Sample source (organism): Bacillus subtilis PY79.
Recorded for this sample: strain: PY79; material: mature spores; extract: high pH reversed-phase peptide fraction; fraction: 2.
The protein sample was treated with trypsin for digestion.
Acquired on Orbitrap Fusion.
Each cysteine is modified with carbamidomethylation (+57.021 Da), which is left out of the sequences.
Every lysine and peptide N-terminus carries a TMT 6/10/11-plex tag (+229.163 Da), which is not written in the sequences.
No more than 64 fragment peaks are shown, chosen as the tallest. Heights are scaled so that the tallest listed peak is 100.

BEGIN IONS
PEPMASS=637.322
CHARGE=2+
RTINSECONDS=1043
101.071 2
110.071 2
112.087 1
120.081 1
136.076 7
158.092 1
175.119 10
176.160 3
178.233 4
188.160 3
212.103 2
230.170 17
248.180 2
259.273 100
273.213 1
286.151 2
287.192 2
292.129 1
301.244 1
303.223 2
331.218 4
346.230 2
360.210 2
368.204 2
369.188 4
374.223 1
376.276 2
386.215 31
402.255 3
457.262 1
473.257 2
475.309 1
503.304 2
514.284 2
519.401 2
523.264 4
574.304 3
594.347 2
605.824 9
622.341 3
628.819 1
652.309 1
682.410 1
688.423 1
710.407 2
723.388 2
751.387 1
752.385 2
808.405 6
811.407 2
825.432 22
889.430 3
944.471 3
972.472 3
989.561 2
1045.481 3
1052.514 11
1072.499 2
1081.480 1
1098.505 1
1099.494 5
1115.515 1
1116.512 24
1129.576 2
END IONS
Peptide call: TYQEGYQR, high, 90%
Mods: only the fixed ones | Matched intensity: 19% | Protein: DNA repair protein RecN (recN, P17894) | Protein's organism: Bacillus subtilis
Ions assigned:
imm(Q): 101.071
imm(R-NH3): 112.087
imm(Y): 136.076
y1-NH3: 158.092
y1: 175.119
whole tag: 230.170
y2-NH3: 286.151
a1: 303.223
b1: 331.218
y4: 523.264
a3: 594.347
b3: 622.341
y5: 652.309
a4: 723.388
b4: 751.387
b5: 808.405